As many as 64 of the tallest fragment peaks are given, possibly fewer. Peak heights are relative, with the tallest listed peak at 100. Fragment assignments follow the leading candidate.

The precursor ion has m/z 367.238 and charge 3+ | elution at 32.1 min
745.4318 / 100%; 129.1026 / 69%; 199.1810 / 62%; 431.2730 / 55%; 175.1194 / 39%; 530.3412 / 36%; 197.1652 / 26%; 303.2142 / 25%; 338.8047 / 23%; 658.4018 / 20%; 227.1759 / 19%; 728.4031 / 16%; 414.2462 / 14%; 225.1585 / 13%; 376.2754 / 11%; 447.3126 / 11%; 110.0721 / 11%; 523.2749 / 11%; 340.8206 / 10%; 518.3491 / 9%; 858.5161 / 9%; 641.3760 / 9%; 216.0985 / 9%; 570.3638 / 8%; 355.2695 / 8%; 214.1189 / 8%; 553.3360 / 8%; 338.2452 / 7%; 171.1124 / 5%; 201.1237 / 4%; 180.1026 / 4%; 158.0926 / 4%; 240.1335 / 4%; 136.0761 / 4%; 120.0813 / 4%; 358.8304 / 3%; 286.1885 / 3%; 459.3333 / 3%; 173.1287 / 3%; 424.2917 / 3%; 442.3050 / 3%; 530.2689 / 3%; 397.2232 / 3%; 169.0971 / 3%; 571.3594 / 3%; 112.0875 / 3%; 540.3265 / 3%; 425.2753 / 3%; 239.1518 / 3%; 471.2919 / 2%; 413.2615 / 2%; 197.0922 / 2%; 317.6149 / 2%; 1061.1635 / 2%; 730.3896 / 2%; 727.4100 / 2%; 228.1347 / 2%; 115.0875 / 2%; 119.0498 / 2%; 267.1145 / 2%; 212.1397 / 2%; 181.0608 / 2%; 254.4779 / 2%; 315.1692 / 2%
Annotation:
| m/z | ion |
|---|---|
| 175.1194 | y1 +R |
| 303.2142 | y2 +K |
| 431.2730 | y3 +Q |
| 530.3412 | y4 +V |
| 658.4018 | y5 +Q |
| 745.4318 | y6 +S |
| 858.5161 | y7 +I |
| 355.2695 | b3 +KLI |
| 442.3050 | b4 +S |
| 570.3638 | b5 +Q |
| 158.0926 | y1-NH3 |
| 286.1885 | y2-NH3 |
| 413.2615 | y3-H2O |
| 414.2462 | y3-NH3 |
| 641.3760 | y5-NH3 |
| 728.4031 | y6-NH3 |
| 225.1585 | b2-NH3 |
| 338.2452 | b3-NH3 |
| 424.2917 | b4-H2O |
| 425.2753 | b4-NH3 |
| 553.3360 | b5-NH3 |
| 173.1287 | int IS-CO |
| 199.1810 | int LI-CO |
| 201.1237 | int IS |
| 216.0985 | int SQ |
| 227.1759 | int LI |
| 228.1347 | int QV |
| 315.1692 | int SQV |
| 112.0875 | imm(R-NH3) |
Proposed peptides: {"KLISQVQKR": 0.99}
Modifications: none | Monoisotopic mass: 1098.6873 Da | Explained intensity: 65% | Cleavages seen: 7 of 8 | From protein: Condensin-2 complex subunit D3 (NCAPD3, P42695) | Taxon: Homo sapiens | Precursor neutral mass: 1098.692 Da

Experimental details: The sample is from Homo sapiens. The enzyme used for digestion was trypsin. The fragments were produced by HCD.